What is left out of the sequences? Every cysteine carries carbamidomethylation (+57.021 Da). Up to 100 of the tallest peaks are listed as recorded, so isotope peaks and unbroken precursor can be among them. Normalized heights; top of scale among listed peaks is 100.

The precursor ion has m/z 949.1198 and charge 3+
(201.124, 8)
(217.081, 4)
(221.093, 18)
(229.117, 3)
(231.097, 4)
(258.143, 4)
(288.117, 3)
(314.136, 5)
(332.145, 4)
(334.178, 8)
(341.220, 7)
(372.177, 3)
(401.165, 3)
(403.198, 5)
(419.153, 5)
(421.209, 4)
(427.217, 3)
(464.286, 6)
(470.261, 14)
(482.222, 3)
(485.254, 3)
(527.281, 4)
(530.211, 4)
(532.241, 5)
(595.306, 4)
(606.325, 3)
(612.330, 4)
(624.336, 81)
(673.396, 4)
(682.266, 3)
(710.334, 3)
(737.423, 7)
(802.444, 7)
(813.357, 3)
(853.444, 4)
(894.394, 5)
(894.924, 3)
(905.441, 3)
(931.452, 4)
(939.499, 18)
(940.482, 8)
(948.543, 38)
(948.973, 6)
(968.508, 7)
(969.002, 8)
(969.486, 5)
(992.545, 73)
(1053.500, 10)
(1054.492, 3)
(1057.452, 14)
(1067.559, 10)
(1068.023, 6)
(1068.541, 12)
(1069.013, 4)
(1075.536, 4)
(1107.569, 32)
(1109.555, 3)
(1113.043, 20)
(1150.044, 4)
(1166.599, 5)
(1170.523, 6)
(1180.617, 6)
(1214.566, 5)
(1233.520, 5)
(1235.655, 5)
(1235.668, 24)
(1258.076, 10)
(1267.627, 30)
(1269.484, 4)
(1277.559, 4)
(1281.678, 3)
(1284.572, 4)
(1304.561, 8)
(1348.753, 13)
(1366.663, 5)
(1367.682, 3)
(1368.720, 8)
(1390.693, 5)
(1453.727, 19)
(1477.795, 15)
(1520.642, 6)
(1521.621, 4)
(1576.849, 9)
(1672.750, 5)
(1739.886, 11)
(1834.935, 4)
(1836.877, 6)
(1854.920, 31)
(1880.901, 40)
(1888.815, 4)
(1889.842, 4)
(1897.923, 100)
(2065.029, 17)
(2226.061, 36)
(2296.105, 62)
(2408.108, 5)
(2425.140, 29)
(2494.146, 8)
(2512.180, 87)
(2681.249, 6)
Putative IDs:
  YGISEACETEEVEIKDPSALPGPPEK - almost certain, 99%
Chemical formula: C123H193N29O46S | Calculated monoisotopic mass: 2844.3375 Da | Mass error: +0.0 ppm | Backbone bonds with an ion: 19 of 25 | Source protein: Titin isoform X1 (ttn.2, A0AC58GHF7) | Species: Danio rerio
Interpreted peaks:
| m/z | ion |
|---|---|
| 201.124 | IS internal |
| 217.081 | SE internal |
| 221.093 | b(2) |
| 229.117 | EV internal |
| 231.097 | ET internal |
| 258.143 | y(2)-H2O |
| 288.117 | SEA internal |
| 334.178 | b(3) |
| 403.198 | b(4)-H2O |
| 421.209 | b(4) |
| 470.261 | y(4) |
| 527.281 | y(5) |
| 532.241 | b(5)-H2O |
| 606.325 | y(6)-H2O |
| 624.336 | y(6) |
| 737.423 | y(7) |
| 853.444 | y(16)++ |
| 968.508 | y(18)++ |
| 969.002 | y(18)++ M+1 |
| 992.545 | y(10) |
| 1107.569 | y(11) |
| 1113.043 | y(20)++ |
| 1235.668 | y(12) |
| 1269.484 | b(11) |
| 1348.753 | y(13) |
| 1477.795 | y(14) |
| 1576.849 | y(15) |
| 1834.935 | y(17) |
| 2065.029 | y(19) |
| 2296.105 | y(21) |
| 2408.108 | y(22)-NH3 |
| 2425.140 | y(22) |
| 2494.146 | y(23)-H2O |
| 2512.180 | y(23) |
| 2681.249 | b(25)-H2O |

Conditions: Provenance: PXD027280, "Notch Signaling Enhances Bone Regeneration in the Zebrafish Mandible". Sample: Danio rerio. Digestion of the proteins employed trypsin. Source instrument: Q Exactive HF. Fragments with a clear isotope pattern were recalculated as singly charged ions.